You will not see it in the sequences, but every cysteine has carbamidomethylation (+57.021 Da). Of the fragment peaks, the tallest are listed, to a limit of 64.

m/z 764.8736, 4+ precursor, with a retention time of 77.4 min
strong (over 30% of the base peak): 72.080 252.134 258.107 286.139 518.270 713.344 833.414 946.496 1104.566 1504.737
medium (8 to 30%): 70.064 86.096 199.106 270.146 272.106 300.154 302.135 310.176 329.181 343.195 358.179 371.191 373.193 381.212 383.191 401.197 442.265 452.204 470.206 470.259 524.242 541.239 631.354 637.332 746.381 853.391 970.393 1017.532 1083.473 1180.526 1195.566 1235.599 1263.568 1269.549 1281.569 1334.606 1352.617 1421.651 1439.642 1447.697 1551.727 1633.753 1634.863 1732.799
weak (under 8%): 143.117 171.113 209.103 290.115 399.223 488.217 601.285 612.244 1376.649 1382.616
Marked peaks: 310.176 [y2], 381.212 [y3], 518.270 [y4], 631.354 [y5], 746.381 [y6], 833.414 [y7], 946.496 [y8], 1017.532 [y9], 1104.566 [y10], 1235.599 [y11], 1504.737 [y14], 171.113 [b2], 286.139 [b3], 470.259 [b5], 1439.642 [b14], 143.117 [a2], 442.265 [a5], 199.106 [int. PT], 209.103 [int. AH], 252.134 [int. PTA-18], 258.107 [int. ADA], 270.146 [int. PTA], 272.106 [int. AMS-18], 290.115 [int. AMS], 300.154 [int. DAL], 302.135 [int. TQ[Deamidated]A], 371.191 [int. ADAL], 488.217 [int. PTAMS], 70.064 [imm. P], 72.080 [imm. V], 86.096 [imm. L/I]
Shortlist: {"VADALTQ[Deamidated]AVAHMDDLPTAMSALSDLHAYK": 0.75, "VADALTQAVAHMDDLPTAMSALSDLHAYK via the M+1 peak": 0.15, "anything else": 0.10}
The 1 Da shift has two readings: isotope or deamidation.

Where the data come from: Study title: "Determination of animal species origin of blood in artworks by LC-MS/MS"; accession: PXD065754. Conditions of this sample: extract: tryptic peptide digest. Peptides were produced with trypsin as the protease. Measured on timsTOF HT.